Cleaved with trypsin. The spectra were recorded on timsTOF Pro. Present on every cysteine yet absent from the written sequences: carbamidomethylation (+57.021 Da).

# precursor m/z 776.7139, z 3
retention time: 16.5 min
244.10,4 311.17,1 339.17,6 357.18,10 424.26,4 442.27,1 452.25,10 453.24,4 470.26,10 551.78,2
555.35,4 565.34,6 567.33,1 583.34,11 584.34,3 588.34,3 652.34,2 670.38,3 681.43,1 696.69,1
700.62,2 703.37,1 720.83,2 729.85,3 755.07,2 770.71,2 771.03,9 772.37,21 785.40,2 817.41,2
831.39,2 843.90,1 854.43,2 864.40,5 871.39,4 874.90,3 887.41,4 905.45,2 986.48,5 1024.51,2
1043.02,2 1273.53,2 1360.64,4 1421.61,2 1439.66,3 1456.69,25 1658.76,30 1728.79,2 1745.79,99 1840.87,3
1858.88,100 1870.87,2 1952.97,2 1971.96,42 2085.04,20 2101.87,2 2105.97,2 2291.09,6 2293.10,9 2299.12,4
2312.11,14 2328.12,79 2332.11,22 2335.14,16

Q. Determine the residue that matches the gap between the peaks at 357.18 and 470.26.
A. The distance between the peaks is 113.08, which fits the residue mass of leucine or isoleucine (L/I), 113.08.

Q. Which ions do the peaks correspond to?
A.
| m/z | ion |
|---|---|
| 588.34 | y5 |
| 703.37 | y6 |
| 817.41 | y7 |
| 551.78 | y9^2+ |
| 1456.69 | y12 |
| 772.37 | y13^2+ |
| 1658.76 | y14 |
| 1745.79 | y15 |
| 1858.88 | y16 |
| 1971.96 | y17 |
| 986.48 | y17^2+ |
| 2085.04 | y18 |
| 1043.02 | y18^2+ |
| 244.10 | b2 |
| 357.18 | b3 |
| 470.26 | b4 |
| 583.34 | b5 |
| 670.38 | b6 |
| 785.40 | b7 |
| 1439.66 | y12-17 |
| 864.40 | y15-18^2+ |
| 1840.87 | y16-18 |
| 339.17 | b3-18 |
| 452.25 | b4-18 |
| 565.34 | b5-18 |
| 854.43 | b8-18 |
| 442.27 | a4 |
| 555.35 | a5 |
| 770.71 | parent-18^3+ |
| 771.03 | parent-17^3+ |
| 2328.12 | parent |

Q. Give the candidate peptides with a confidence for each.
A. ENLLLSDSPPCRENDAIQTR
Probability correct: 99%
Not ruled out: none in contention

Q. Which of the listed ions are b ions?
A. b2, b3, b4, b5, b6 and b7.

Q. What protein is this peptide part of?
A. Rho-associated protein kinase 2 (Rock2, P70336), residues 418 to 437.

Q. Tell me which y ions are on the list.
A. y5, y6, y7, y9, y12, y13, y14, y15, y16, y17 and y18.